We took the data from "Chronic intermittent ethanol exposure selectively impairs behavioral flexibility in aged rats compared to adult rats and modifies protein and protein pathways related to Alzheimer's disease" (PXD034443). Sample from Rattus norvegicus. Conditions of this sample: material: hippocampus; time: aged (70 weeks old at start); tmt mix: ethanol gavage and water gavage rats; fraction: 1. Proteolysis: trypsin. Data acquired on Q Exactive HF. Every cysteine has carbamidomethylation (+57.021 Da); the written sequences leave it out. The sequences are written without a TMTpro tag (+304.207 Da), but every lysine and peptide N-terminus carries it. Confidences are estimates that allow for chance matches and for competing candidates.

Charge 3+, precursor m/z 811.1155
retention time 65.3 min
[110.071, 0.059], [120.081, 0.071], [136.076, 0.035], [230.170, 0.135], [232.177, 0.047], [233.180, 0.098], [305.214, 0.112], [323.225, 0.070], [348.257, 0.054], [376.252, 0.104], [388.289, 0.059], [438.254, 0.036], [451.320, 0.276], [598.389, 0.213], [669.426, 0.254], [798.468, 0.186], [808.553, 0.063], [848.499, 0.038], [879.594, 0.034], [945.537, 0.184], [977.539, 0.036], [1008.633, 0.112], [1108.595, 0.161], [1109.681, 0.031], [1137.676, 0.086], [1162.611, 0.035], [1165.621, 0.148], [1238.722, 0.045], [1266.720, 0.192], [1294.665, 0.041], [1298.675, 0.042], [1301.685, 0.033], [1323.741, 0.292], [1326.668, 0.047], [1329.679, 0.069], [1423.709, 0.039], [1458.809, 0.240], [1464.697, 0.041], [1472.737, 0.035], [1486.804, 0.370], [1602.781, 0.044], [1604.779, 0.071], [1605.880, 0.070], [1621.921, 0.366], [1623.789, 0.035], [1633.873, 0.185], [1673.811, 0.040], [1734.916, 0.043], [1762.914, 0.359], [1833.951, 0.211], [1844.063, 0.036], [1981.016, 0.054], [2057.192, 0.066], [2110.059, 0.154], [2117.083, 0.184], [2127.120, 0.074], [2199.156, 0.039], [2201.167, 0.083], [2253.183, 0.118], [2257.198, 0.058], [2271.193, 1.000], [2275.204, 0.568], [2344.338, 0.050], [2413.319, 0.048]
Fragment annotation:
* 451.320 = y1
* 598.389 = y2
* 669.426 = y3
* 798.468 = y4
* 945.537 = y5
* 1108.595 = y6
* 1165.621 = y7
* 1294.665 = y8
* 1423.709 = y9
* 1623.789 = y11
* 376.252 = b1
* 808.553 = b2
* 879.594 = b3
* 1008.633 = b4
* 1137.676 = b5
* 1266.720 = b6
* 1323.741 = b7
* 1486.804 = b8
* 1633.873 = b9
* 1762.914 = b10
* 1833.951 = b11
* 1981.016 = b12
* 348.257 = a1
* 1109.681 = a5
* 1238.722 = a6
* 1458.809 = a8
* 1605.880 = a9
* 1734.916 = a10
* 120.081 = imm(F)
* 136.076 = imm(Y)
* 305.214 = whole tag
Best hit: AKAEEEGYFEAFK
Est. probability: 0.99
Modified residues: only the fixed ones
Calculated mass: 2430.3253 Da
Share of listed intensity explained: 53%
Cleavages seen: 12 of 12
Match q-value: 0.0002
Source protein: Hsp90 co-chaperone Cdc37-like 1 (Cdc37l1, Q5XIC3)
Residues the ladder does not order: none